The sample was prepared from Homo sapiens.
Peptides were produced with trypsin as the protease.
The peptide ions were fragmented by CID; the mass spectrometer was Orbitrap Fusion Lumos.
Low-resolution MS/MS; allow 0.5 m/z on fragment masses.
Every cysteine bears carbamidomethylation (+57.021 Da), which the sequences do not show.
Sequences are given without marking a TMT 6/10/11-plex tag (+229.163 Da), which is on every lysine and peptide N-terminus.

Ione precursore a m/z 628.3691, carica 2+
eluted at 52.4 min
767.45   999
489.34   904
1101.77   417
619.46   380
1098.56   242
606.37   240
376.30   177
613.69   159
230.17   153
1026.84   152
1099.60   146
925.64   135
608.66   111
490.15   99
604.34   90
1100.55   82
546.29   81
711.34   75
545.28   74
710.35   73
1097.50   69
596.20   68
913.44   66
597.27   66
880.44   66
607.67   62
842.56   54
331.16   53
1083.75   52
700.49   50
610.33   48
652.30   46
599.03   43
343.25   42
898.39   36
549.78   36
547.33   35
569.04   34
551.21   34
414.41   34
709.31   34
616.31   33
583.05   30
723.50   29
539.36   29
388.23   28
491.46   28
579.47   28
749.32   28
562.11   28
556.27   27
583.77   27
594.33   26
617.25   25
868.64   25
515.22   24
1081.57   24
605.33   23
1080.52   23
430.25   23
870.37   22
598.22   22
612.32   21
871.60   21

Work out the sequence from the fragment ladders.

The precursor at m/z 628.3691, charge 2+, has a neutral mass of 1254.724 Da.

y-ion series, C-terminus onward, starting at 19.018 (water plus a proton):
y1 376.30: +357.28 = K(+229.16)
y3 604.34: +228.04 = perhaps D + L/I, or E + V, or M + P, or N + N (order unknown)
y4 767.45: +163.11 = Y
y5 868.64: +101.19 = T
y6 925.64: +57.00 = G
From: last y ion; to: whole peptide (MH+); difference: 330.09 = T with the terminal +229.16

b-ion series, N-terminus onward, starting at 1.007 (a proton):
b1 331.16: +330.15 = T with the terminal +229.16
b2 388.23: +57.07 = G
b4 652.30: +264.07 = perhaps T + Y (order unknown)
b6 880.44: +228.14 = perhaps D + L/I, or E + V, or M + P, or N + N (order unknown)
From the last b ion to the whole peptide (MH+, less water): 357.28 = K(+229.16)

What the steps support is TGTY<228.14>K; they leave the rest open.

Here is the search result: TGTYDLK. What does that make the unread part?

The gap of 228.14 is DL, calculated 228.111.
Calculated mass 1254.723 Da; observed 1254.724 Da.

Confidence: 98%
Peaks accounted for:
331.16 b1+
376.30 y1+
388.23 b2+
489.34 y2+ or b3+
604.34 y3+
605.33 y3+ 13C
619.46 p-H2O++
652.30 b4+
767.45 y4+
868.64 y5+
880.44 b6+
925.64 y6+